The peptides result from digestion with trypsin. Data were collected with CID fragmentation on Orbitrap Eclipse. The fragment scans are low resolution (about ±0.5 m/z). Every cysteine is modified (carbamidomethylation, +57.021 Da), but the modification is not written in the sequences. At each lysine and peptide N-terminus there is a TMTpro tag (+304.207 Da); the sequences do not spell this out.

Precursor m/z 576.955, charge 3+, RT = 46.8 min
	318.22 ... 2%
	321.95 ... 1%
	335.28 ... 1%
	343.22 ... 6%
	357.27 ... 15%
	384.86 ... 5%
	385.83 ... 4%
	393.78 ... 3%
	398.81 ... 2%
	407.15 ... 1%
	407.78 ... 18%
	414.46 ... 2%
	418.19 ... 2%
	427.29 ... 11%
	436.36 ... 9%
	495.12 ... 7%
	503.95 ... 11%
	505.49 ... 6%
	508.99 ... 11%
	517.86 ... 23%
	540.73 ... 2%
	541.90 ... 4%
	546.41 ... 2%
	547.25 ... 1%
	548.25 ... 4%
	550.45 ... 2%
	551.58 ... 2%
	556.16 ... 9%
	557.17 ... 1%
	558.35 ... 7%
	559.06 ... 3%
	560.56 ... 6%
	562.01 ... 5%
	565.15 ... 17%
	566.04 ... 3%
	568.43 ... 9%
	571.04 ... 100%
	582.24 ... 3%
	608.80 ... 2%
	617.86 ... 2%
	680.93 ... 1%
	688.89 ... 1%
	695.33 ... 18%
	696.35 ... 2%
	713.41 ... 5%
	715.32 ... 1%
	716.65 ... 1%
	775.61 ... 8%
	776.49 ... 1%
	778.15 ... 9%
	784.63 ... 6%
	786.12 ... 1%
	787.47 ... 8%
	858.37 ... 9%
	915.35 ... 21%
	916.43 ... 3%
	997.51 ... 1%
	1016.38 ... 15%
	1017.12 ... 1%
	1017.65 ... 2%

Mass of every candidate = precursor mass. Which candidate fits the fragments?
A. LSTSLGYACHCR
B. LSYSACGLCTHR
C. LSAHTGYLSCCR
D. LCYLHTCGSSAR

C; LSAHTGYLSCCR.

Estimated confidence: high
Fragment assignments: 495.12: y3, 582.24: y4, 695.33: y5, 858.37: y6, 915.35: y7, 1016.38: y8, 713.41: b4, 357.27: b4^2, 407.78: b5^2, 436.36: b6^2, 517.86: b7^2, 778.15: b11^2, 565.15: y4-17, 568.43: y9-18^2, 558.35: b3-18, 427.29: b6-18^2, 608.80: b9-18^2, 508.99: y8^2 or b7-18^2, 571.04: p-18^3, 566.04: y4-17+i, 696.35: y5+i, 916.43: y7+i